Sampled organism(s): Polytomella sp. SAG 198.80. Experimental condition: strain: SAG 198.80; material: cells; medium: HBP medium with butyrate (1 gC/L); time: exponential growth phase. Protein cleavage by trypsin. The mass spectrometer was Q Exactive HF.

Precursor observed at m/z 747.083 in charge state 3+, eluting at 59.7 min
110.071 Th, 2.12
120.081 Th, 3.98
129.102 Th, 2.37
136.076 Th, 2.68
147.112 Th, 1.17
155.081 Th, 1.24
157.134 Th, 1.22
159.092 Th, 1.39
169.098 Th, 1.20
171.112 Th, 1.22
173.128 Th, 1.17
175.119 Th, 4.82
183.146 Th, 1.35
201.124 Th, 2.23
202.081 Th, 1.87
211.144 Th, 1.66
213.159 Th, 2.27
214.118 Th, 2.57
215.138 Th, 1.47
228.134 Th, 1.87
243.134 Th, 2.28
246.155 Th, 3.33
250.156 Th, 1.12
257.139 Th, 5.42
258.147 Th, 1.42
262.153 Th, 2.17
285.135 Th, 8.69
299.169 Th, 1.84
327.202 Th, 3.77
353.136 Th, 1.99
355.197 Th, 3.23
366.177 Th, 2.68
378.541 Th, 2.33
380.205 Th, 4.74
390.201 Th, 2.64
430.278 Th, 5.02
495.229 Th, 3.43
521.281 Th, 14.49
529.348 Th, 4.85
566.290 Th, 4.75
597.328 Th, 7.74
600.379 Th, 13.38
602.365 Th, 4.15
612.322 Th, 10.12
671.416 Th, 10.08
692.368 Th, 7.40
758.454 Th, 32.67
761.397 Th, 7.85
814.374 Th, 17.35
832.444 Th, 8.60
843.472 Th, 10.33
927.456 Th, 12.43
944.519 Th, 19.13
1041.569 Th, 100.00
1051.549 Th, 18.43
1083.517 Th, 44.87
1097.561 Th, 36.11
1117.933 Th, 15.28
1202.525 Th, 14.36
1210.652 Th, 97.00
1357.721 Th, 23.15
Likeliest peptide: IVLEFPSGLIEPGESAAVAALR [99%]
Molecular formula: C102H167N25O31
Bonds covered: 11 of 21
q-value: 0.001
Source protein: Nudix hydrolase domain-containing protein (PPAR00522_LOCUS17826, A0A7S0VFH7)
Precursor neutral mass: 2238.227 Da
Order not fixed by the main ion series: I1-V2, L3-F5, P6-G8, L9-E11, G13-E14, A19-L21
Peak labels:
mz,ion
175.119,y(1)
430.278,y(4)
529.348,y(5)
600.379,y(6)
671.416,y(7)
758.454,y(8)
944.519,y(10)
1041.569,y(11)
521.281,y(11)^2
213.159,b(2)
602.365,b(5)
843.472,b(8)
258.147,internal-SGL
355.197,internal-PSGL
390.201,internal-LEF
597.328,internal-PSGLIE
120.081,Imm-F